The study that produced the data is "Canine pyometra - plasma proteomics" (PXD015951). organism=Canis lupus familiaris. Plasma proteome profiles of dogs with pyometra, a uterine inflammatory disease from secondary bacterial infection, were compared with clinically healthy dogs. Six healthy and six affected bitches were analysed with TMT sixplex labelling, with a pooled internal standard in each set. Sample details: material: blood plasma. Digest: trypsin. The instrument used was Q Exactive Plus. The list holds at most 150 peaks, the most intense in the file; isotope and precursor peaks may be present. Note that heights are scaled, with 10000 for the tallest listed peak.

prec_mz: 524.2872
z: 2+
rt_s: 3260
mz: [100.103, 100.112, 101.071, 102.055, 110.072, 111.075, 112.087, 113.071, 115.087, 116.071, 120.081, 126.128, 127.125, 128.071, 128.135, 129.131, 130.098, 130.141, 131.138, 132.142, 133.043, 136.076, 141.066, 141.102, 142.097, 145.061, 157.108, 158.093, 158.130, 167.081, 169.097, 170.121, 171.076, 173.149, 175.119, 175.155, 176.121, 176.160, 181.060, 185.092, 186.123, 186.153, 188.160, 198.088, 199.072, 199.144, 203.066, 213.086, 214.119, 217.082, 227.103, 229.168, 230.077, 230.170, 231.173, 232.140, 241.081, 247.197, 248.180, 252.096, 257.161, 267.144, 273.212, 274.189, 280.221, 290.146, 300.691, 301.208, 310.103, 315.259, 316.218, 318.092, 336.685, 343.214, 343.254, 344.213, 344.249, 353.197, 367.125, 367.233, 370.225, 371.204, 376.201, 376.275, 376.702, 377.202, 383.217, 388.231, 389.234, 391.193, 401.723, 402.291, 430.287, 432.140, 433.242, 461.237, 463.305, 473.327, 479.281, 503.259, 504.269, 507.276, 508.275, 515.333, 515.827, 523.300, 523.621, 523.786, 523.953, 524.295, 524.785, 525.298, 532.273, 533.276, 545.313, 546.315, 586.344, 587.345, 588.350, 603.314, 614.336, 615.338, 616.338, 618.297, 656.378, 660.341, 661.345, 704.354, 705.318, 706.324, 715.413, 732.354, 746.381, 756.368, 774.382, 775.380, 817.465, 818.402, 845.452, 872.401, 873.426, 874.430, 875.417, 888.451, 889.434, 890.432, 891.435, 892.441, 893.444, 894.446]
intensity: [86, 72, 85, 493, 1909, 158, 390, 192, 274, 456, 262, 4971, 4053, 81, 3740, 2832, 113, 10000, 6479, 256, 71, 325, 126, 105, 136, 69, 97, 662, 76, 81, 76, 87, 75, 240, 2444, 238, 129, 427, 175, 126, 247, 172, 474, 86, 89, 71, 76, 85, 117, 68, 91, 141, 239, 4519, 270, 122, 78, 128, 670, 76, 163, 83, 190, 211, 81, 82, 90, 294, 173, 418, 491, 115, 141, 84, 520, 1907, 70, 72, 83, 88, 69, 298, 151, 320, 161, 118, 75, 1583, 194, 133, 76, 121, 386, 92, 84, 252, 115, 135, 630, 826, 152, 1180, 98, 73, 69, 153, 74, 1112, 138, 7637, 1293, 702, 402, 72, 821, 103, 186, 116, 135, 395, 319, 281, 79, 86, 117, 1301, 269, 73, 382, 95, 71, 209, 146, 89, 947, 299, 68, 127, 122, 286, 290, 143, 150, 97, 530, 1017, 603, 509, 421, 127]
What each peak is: 175.119 = y_1, 274.189 = y_2, 388.231 = y_3, 503.259 = y_4, 705.318 = y_6, 343.254 = b_1, 430.287 = b_2, 545.313 = b_3, 660.341 = b_4, 774.382 = b_5, 157.108 = y_1-H2O, 158.093 = y_1-NH3, 257.161 = y_2-NH3, 371.204 = y_3-NH3, 756.368 = b_5-H2O, 315.259 = a_1, 402.291 = a_2, 318.092 = internal SDD, 432.140 = internal SDDN, 112.087 = imm. R-NH3, 230.170 = cleaved tag, 126.128 = tag reporter, 127.125 = tag reporter, 128.135 = tag reporter, 129.131 = tag reporter, 130.141 = tag reporter, 131.138 = tag reporter, 132.142 = tag reporter isotope, 176.121 = y_1 isotope, 231.173 = cleaved tag isotope, 389.234 = y_3 isotope, 546.315 = b_3 isotope, 661.345 = b_4 isotope, 706.324 = y_6 isotope, 775.380 = b_5 isotope
Possible identities:
1. [+229.1629]-ISDDNVR 99%
Molecular formula: C40[13C]4H75N12[15N]O16; Calculated mass: 1046.5559 Da; Precursor mass error: +3.7 ppm; Share of listed intensity explained: 58%; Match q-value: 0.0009; From protein: Angiotensinogen (AGT, A0A8C0NFU3); Protein positions: 467-473; Organism: Canis lupus; Measured neutral mass: 1046.560 Da